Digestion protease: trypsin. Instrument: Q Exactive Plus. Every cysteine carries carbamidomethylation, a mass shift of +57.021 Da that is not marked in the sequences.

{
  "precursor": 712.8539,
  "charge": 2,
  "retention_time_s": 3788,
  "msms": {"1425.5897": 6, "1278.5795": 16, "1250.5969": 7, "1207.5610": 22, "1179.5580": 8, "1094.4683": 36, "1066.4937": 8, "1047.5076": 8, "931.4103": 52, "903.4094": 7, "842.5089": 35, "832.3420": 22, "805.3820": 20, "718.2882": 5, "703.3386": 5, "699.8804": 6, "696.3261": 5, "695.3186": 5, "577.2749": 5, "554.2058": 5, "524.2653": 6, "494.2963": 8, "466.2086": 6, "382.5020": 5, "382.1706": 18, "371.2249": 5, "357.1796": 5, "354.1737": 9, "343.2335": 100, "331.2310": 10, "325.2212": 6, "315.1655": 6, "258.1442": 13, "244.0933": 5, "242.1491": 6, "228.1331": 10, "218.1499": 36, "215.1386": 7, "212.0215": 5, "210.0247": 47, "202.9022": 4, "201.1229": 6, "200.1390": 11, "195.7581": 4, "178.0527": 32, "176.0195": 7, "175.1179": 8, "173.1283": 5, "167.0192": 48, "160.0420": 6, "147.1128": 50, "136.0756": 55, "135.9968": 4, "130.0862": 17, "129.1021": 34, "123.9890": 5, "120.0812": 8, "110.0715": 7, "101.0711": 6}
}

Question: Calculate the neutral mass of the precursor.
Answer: Taking the proton mass 1.00728 off the m/z and then multiplying by 2 gives 1423.693 Da.

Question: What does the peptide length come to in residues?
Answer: 12 amino acid residues.

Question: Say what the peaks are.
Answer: {"y1": 147.1128, "y2": 218.1499, "y3": 331.2310, "y4": 494.2963, "b7": 832.3420, "b8": 931.4103, "b8 2+": 466.2086, "b9": 1094.4683, "b10": 1207.5610, "b11": 1278.5795, "y1-H2O": 129.1021, "y1-NH3": 130.0862, "y2-H2O": 200.1390, "y2-NH3": 201.1229, "a8": 903.4094, "a10": 1179.5580, "a11": 1250.5969, "immonium Y": 136.0756}

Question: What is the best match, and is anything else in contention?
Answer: [Acetyl]-SSSREENVYLAK - 0.99

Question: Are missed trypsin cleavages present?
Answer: The sequence shows 1: after R4.